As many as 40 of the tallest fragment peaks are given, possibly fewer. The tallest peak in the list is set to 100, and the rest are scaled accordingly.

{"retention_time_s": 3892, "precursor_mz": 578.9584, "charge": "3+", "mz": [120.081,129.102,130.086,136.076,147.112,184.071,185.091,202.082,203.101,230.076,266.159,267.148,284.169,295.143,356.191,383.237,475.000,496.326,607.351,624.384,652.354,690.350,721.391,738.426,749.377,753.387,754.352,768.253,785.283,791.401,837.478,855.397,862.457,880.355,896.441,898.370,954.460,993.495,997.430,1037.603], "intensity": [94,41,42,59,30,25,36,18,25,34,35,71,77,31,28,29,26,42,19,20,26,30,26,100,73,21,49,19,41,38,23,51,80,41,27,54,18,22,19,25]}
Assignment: NDMAHESLVNQLVHK (very strong, 99%)
Mods: none | Theoretical neutral mass: 1733.8519 Da | Precursor error: +0.8 ppm
Ion assignments: y1 147.112; y2 284.169; y3 383.237; y4 496.326; y5 624.384; y6 738.426; y7 837.478; y9 1037.603; y11²⁺ 652.354; y13²⁺ 753.387; b2 230.076; b7 785.283; b8 898.370; b9 997.430; y1-H2O 129.102; y1-NH3 130.086; y2-H2O 266.159; y2-NH3 267.148; y5-NH3 607.351; y6-NH3 721.391; b7-NH3 768.253; b8-H2O 880.355; a2 202.082; internal NQL 356.191

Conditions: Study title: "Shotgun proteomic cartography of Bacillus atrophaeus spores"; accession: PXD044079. The sample was prepared from Bacillus atrophaeus ATCC 9372. Conditions of this sample: strain: ATCC 9372; material: spores; extract: SDS-PAGE single band, trypsin digest. The proteins underwent trypsin digestion. The mass spectrometer was Q Exactive HF.